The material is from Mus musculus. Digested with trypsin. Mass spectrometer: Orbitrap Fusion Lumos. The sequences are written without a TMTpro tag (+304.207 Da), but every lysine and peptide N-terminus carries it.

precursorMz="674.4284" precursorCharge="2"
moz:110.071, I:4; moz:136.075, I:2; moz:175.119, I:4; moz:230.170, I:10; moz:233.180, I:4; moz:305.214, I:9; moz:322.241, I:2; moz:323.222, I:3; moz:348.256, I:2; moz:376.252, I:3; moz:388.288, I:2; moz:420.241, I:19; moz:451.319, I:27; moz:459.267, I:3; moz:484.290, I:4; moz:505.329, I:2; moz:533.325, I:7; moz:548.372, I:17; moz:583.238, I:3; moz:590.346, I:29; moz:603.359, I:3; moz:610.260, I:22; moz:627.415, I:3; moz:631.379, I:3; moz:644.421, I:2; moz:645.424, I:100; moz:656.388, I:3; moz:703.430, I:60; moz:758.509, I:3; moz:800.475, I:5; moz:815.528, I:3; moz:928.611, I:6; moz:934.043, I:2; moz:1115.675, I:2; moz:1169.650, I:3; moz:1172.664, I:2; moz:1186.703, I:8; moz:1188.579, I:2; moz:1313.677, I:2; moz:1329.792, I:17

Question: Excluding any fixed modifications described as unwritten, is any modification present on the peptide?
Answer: No.

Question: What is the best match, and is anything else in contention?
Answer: DLGLPPK, 0.99

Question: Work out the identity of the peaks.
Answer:
305.21,whole tag
420.24,b1
451.32,y1
505.33,a2
533.33,b2
548.37,y2
590.35,b3
627.42,y3-H2O
645.42,y3
703.43,b4
758.51,y4
800.48,b5
815.53,y5
928.61,y6

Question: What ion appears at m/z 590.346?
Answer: The m/z 590.346 peak is b3, meaning the first 3 residues (DLG), charge 1+.

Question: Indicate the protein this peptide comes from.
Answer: Large ribosomal subunit protein uL3m (Mrpl3, Q99N95), residues 167 to 173.

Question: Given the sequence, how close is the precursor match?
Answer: Calculated m/z: 674.4282; error: +0.3 ppm.

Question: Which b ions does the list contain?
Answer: b1, b2, b3, b4 and b5.